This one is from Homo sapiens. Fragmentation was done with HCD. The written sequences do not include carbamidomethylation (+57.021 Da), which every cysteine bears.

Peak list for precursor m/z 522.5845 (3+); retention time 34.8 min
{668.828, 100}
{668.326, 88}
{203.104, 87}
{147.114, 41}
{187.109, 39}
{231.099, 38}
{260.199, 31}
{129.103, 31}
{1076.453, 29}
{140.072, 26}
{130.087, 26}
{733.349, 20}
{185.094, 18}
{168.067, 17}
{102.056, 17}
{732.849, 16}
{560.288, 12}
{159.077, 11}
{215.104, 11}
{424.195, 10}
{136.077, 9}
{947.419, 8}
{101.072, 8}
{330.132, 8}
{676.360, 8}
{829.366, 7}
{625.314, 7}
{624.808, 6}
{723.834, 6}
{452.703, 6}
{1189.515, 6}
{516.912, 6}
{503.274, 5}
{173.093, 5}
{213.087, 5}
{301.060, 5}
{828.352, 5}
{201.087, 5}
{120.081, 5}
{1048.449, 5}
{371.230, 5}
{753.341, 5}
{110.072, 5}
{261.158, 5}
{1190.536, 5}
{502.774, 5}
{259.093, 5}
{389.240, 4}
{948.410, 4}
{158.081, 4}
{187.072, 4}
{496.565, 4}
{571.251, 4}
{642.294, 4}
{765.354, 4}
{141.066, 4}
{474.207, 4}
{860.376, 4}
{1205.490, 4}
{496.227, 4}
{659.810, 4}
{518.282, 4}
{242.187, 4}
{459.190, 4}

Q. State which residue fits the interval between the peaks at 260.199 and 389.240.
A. Peak-to-peak difference 129.041; matches glutamate (E), residue mass 129.043.

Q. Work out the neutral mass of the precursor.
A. Using (m/z − 1.00728) × 3, the mass is 1564.732 Da.

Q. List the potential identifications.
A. TESEDRTASAEEIK, confident, 99%

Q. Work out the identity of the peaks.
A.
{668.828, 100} y12(2+) 13C
{668.326, 88} y12(2+)
{203.104, 87} a2
{147.114, 41} y1
{187.109, 39} unknown
{231.099, 38} b2
{260.199, 31} y2
{129.103, 31} y1-H2O
{1076.453, 29} unknown
{140.072, 26} unknown
{130.087, 26} y1-NH3
{733.349, 20} y13(2+) 13C
{185.094, 18} unknown
{168.067, 17} unknown
{102.056, 17} imm(E)
{732.849, 16} y13(2+)
{560.288, 12} y10(2+)
{159.077, 11} AS internal
{215.104, 11} unknown
{424.195, 10} unknown
{136.077, 9} unknown
{947.419, 8} unknown
{101.072, 8} unknown
{330.132, 8} AEE internal
{676.360, 8} y6
{829.366, 7} unknown
{625.314, 7} y11(2+) 13C
{624.808, 6} y11(2+)
{723.834, 6} y13-H2O(2+)
{452.703, 6} unknown
{1189.515, 6} unknown
{516.912, 6} precursor-NH3(3+)
{503.274, 5} y9(2+) 13C
{173.093, 5} TA internal
{213.087, 5} b2-H2O
{301.060, 5} unknown
{828.352, 5} unknown
{201.087, 5} AE internal
{120.081, 5} unknown
{1048.449, 5} b10
{371.230, 5} y3-H2O
{753.341, 5} unknown
{110.072, 5} unknown
{261.158, 5} unknown
{1190.536, 5} unknown
{502.774, 5} y9(2+)
{259.093, 5} EE internal
{389.240, 4} y3
{948.410, 4} unknown
{158.081, 4} unknown
{187.072, 4} unknown
{496.565, 4} unknown
{571.251, 4} unknown
{642.294, 4} unknown
{765.354, 4} unknown
{141.066, 4} AS-H2O internal
{474.207, 4} unknown
{860.376, 4} unknown
{1205.490, 4} unknown
{496.227, 4} unknown
{659.810, 4} y12-NH3(2+)
{518.282, 4} y4
{242.187, 4} y2-H2O
{459.190, 4} unknown

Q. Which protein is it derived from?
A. Phospholipase A-2-activating protein (PLAA, Q9Y263), residues 298 to 311.

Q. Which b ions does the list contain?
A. b2 and b10.

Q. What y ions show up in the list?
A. y1, y2, y3, y4, y6, y9, y10, y11, y12 and y13.